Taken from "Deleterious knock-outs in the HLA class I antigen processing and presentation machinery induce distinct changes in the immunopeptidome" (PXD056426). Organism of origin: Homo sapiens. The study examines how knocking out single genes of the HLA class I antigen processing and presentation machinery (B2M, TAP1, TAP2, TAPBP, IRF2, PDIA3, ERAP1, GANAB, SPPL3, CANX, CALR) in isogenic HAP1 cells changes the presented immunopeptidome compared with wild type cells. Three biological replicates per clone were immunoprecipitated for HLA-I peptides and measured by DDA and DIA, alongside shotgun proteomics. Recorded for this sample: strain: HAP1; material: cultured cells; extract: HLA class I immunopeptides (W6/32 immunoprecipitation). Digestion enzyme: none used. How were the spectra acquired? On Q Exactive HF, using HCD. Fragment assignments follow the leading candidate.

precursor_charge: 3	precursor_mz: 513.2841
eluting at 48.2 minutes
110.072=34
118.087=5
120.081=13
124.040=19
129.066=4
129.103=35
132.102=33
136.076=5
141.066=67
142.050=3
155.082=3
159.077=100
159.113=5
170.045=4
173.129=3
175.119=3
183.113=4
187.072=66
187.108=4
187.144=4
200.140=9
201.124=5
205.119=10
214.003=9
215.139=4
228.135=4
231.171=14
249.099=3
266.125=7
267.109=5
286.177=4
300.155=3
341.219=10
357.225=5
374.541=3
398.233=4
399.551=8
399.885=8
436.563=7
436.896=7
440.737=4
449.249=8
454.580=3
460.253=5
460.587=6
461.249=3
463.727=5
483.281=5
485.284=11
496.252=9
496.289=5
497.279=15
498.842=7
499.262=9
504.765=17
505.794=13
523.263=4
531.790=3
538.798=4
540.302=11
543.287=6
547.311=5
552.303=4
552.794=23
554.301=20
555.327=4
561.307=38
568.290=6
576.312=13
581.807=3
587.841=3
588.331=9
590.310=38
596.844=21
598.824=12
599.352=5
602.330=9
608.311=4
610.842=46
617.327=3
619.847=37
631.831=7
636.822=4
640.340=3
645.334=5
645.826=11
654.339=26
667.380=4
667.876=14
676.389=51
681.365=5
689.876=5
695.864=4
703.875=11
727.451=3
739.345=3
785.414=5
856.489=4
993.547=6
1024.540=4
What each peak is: 132.102 y1, 231.171 y2, 496.289 y4, 619.847 y10++, 676.389 y11++, 187.072 b2, 300.155 b3, 543.287 b5, 785.414 b7, 590.310 b10++, 654.339 b11++, 703.875 b12++, 341.219 y3-H2O, 608.311 y5-NH3, 610.842 y10-H2O++, 667.380 y11-H2O++, 667.876 y11-NH3++, 1024.540 b9-H2O, 645.334 b11-H2O++, 645.826 b11-NH3++, 159.077 a2, 173.129 internal IS-CO, 183.113 internal IS-H2O, 200.140 internal QV-CO, 201.124 internal IS, 228.135 internal QV, 249.099 internal EH-H2O, 266.125 internal HQ, 267.109 internal EH, 357.225 internal ISR, 523.263 internal KEHQ, 110.072 immonium H
Call: GEISRIEKEHQVL (secure, 99%)
Formula: C66H112N20O22
Calculated monoisotopic mass: 1536.8260 Da
Mass error: +2.9 ppm
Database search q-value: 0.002
From protein: E3 ubiquitin-protein ligase TTC3 (TTC3, P53804)
Location: 1490-1502
Species: Homo sapiens
Neutral mass: 1536.830 Da